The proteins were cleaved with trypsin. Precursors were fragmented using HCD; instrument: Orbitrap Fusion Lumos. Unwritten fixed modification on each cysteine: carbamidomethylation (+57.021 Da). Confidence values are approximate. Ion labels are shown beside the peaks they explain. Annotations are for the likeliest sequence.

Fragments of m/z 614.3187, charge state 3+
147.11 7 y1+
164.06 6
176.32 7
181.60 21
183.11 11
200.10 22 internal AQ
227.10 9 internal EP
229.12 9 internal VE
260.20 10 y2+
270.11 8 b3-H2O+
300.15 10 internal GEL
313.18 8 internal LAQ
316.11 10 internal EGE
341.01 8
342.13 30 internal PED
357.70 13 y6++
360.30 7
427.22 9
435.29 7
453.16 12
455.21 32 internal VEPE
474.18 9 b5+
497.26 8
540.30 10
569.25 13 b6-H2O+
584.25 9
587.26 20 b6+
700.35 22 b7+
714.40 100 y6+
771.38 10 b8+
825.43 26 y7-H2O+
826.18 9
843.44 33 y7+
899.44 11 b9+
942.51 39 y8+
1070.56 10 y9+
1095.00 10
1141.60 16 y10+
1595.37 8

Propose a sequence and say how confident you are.
ASEGELLAQVEPEDLIK, high, 99%

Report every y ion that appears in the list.
y1, y2, y6, y7, y8, y9 and y10.